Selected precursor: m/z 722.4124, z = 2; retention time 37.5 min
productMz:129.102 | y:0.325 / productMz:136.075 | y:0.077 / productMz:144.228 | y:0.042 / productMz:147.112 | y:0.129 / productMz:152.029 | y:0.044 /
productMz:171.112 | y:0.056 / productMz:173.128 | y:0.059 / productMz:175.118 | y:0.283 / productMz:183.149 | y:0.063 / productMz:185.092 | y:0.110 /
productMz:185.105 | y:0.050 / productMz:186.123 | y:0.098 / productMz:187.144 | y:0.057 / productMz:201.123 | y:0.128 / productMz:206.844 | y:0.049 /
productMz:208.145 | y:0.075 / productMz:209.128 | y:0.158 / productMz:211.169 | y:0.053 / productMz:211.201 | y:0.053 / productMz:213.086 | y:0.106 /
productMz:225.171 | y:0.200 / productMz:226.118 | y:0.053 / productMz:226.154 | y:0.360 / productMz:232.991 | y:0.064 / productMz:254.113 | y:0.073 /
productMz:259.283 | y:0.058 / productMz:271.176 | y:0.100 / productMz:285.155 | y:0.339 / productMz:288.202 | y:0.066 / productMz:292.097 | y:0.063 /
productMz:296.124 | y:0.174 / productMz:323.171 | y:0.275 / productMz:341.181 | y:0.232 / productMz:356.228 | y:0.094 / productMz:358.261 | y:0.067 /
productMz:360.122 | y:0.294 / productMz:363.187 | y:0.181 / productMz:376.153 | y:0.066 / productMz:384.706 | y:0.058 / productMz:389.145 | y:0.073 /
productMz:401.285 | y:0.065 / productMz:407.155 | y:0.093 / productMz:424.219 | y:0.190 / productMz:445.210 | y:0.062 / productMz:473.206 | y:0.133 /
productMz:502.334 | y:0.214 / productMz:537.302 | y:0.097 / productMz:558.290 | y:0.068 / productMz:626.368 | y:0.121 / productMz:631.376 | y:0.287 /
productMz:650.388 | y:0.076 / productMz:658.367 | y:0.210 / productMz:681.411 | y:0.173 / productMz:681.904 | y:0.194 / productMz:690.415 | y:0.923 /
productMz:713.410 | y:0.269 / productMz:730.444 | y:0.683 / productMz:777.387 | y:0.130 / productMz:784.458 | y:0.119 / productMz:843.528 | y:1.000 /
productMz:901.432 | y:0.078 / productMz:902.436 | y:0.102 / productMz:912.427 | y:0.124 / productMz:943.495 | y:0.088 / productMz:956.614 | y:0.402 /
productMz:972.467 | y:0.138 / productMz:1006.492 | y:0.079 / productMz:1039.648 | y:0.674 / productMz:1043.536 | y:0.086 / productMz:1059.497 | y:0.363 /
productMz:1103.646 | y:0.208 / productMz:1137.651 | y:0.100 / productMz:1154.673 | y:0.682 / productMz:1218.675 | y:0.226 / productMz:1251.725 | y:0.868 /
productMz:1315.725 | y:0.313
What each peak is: 175.118 = y1, 288.202 = y2, 401.285 = y3, 502.334 = y4, 631.376 = y5, 730.444 = y6, 843.528 = y7, 956.614 = y8, 1103.646 = y9, 1218.675 = y10, 1315.725 = y11, 658.367 = y11²⁺, 226.154 = b2, 341.181 = b3, 1043.536 = b9, 271.176 = y2-NH3, 1039.648 = y9-CH4SO, 1154.673 = y10-CH4SO, 1251.725 = y11-CH4SO, 626.368 = y11-CH4SO²⁺, 208.145 = b2-H2O, 209.128 = b2-NH3, 323.171 = b3-H2O, 424.219 = b4-CH4SO, 537.302 = b5-CH4SO, 650.388 = b6-CH4SO, 690.415 = precursor-CH4SO²⁺, 713.410 = precursor-H2O²⁺, 185.092 = int PD-CO, 213.086 = int PD, 360.122 = int PDM(ox), 376.153 = int DM(ox)I, 473.206 = int PDM(ox)I
Leading candidate: KPDM(ox)ILVETIIR
Confidence in the match: firm
Competing matches: none
Mods: oxidation on M4
Formula: C64H114N16O19S
Precursor error: -4.5 ppm
Backbone bonds with an ion: 11 of 11
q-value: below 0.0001
Protein: Uncharacterized protein (Fjoh_1486, A5FJV6)
Organism: Flavobacterium johnsoniae
Precursor neutral mass: 1442.810 Da

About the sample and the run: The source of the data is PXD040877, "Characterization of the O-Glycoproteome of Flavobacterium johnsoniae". The sample was obtained from Flavobacterium johnsoniae UW101. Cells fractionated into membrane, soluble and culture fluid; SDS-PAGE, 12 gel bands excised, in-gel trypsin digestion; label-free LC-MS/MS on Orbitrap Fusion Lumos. Conditions of this sample: strain: UW101; extract: SDS-PAGE gel bands, trypsin digest. Digestion protease: trypsin. The instrument used was Orbitrap Fusion Lumos.